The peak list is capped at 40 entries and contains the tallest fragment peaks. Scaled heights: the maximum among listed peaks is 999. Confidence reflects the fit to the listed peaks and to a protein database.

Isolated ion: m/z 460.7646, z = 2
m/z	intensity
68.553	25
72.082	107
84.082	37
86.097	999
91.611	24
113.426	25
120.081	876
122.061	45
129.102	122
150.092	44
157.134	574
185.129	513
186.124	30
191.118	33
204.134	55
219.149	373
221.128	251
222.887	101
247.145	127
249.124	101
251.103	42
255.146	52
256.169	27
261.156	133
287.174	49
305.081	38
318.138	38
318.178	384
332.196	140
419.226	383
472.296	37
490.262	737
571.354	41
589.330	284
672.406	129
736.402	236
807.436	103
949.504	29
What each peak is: 204.134 is y2 +GK; 261.156 is y3 +G; 318.178 is y4 +G; 419.226 is y5 +T; 490.262 is y6 +A; 589.330 is y7 +V; 736.402 is y8 +F; 807.436 is y9 +A; 185.129 is b2 +LA; 332.196 is b3 +F; 129.102 is y1-H2O; 186.124 is y2-H2O; 157.134 is a2; 219.149 is int(FV-CO); 247.145 is int(FV); 72.082 is imm. V; 84.082 is imm. K-NH3; 86.097 is imm. L/I; 120.081 is imm. F
Proposed peptides:
1. LAFVATGGGK 99%
Modified residues: none; Molecular formula: C42H69N11O12; Error: +2.1 ppm; Matched intensity: 85%; Backbone bonds with an ion: 8 of 9; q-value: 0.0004; Protein match: 6-phosphogluconolactonase (SMACR_00174, A0A8S8ZIU3); Measured neutral mass: 919.515 Da; Order not shown by the fragments: G9-K10

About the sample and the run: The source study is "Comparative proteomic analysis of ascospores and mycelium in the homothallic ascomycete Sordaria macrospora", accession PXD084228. The sample analysed here came from Sordaria macrospora. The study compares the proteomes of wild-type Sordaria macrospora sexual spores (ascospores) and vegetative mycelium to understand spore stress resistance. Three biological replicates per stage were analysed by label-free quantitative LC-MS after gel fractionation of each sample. Proteolysis was carried out with trypsin. Instrument and fragmentation method: Q Exactive HF, HCD.